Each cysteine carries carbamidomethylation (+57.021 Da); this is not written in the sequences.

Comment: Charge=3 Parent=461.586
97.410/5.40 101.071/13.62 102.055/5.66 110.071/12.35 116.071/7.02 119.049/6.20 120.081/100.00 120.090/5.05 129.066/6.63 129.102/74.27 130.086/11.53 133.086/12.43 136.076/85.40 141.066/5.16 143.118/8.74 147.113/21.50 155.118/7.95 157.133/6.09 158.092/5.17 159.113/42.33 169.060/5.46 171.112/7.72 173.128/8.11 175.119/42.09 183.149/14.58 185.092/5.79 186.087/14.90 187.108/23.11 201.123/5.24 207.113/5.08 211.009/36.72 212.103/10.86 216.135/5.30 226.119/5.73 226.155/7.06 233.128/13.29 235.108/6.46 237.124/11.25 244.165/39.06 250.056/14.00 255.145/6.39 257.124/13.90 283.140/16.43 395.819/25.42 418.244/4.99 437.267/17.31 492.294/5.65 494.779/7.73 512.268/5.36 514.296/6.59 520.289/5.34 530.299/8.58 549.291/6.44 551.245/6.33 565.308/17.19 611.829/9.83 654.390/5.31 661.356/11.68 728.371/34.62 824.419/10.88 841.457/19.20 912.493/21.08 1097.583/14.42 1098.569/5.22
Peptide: VSVGQALYFKDR
Confidence: almost certain, 99%
Molecular formula: C63H99N17O18; Monoisotopic mass: 1381.7354 Da; Explained intensity: 46%; Precursor neutral mass: 1381.736 Da
Annotated peaks: {"Q immonium": 101.071, "F immonium": 120.081, "Y immonium": 136.076, "y1-NH3": 158.092, "a2": 159.113, "y1": 175.119, "internal GQ": 186.087, "b2": 187.108, "internal GQA": 257.124, "y3": 418.244, "y8-NH3(2+)": 512.268, "y9(2+)": 549.291, "y4": 565.308, "y5": 728.371, "y6": 841.457, "y7": 912.493, "y9": 1097.583}

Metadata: The enzyme used for digestion was trypsin. The spectra come from Q Exactive, and fragmentation was by HCD.